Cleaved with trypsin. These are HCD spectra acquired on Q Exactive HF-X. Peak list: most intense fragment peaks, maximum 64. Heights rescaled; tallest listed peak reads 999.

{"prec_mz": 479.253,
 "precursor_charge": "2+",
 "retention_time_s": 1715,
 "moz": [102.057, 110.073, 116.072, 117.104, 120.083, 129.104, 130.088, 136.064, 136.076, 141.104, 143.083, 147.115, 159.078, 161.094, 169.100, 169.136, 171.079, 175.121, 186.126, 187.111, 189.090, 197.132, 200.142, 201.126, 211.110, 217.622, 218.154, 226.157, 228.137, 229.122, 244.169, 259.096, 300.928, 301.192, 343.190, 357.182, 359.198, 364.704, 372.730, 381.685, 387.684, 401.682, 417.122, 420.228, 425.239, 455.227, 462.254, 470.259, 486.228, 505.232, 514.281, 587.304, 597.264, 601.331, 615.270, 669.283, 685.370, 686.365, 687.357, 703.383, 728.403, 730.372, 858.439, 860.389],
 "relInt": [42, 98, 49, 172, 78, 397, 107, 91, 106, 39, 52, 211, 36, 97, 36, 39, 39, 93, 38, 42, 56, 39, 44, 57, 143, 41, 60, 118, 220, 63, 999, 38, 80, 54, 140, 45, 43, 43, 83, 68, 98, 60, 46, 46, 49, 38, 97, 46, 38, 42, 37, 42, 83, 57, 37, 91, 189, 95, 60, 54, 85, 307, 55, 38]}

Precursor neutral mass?
First m/z − 1.00728, then × 2: 956.491 Da.

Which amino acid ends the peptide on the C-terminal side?
Lysine, symbol K.

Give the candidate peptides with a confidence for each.
VQEEIDPK
Confidence: very strong, 99%

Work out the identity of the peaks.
[(147.115, "y_1"), (244.169, "y_2"), (359.198, "y_3"), (601.331, "y_5"), (730.372, "y_6"), (858.439, "y_7"), (228.137, "b_2"), (357.182, "b_3"), (486.228, "b_4"), (129.104, "y_1-H2O"), (130.088, "y_1-NH3"), (226.157, "y_2-H2O"), (211.110, "b_2-NH3"), (200.142, "a_2"), (102.057, "E immonium")]

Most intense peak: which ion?
At m/z 244.169: y_2, corresponding to the last 2 residues (PK), charge 1+.

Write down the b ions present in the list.
b2, b3 and b4.

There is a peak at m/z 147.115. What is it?
Ion: y_1. m/z: 147.115. Corresponds to the last residue (K), charge 1+.